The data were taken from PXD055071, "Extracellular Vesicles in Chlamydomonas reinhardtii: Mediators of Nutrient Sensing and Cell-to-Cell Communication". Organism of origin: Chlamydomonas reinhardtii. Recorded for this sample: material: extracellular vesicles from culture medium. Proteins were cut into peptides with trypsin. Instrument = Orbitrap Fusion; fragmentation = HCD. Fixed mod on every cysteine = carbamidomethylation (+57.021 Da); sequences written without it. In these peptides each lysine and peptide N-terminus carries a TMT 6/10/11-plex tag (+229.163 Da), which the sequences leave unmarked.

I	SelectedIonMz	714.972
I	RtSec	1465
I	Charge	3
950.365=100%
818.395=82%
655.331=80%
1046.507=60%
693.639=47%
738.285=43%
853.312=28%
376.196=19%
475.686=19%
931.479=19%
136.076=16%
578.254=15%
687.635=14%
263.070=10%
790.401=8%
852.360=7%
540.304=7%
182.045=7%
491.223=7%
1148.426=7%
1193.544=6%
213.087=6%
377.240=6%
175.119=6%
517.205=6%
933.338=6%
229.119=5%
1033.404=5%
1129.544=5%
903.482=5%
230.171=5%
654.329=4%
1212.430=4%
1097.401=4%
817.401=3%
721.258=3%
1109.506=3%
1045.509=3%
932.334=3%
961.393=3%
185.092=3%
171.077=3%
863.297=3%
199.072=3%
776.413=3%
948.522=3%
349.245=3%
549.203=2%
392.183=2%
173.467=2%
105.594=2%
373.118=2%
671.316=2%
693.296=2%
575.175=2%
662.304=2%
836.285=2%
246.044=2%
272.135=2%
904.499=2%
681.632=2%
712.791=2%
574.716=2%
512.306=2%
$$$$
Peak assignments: {"950.365": "y8+", "818.395": "b4+", "655.331": "b3+", "1046.507": "b6+", "693.639": "precursor-CH4SO+++", "738.285": "y6+", "853.312": "y7+", "376.196": "y3+", "475.686": "y8++", "931.479": "b5+", "136.076": "imm(Y)", "578.254": "y5+", "263.070": "DM(+15.99) internal", "790.401": "a4+", "540.304": "b2+", "491.223": "y4+", "1148.426": "y10-CH4SO+", "1193.544": "b7+", "213.087": "PD internal", "377.240": "b1+", "175.119": "y1+", "517.205": "y9-CH4SO++", "933.338": "y8-NH3+", "229.119": "LD internal", "1033.404": "y9-CH4SO+", "1129.544": "b7-CH4SO+", "903.482": "a5+", "230.171": "whole tag", "1212.430": "y10+", "1097.401": "y9+", "721.258": "y6-NH3+", "185.092": "PD-CO internal", "349.245": "a1+", "549.203": "y9++", "392.183": "DYL internal", "373.118": "PDC internal", "575.175": "PDCSD internal", "836.285": "y7-NH3+", "272.135": "y2-NH3+", "512.306": "a2+"}
Candidates:
1) FYDYLDM(+15.99)PDCSDSNR: near certain
Molecular formula: C88[13C]4H132N21[15N]O33S2
Explained intensity: 89%
Bond coverage: 13 of 14
Protein match: Uncharacterized protein (CHLRE_07g321400v5, A0A2K3DJ22)
Residues: 1621-1635
Species: Chlamydomonas reinhardtii
Measured neutral mass: 2141.894 Da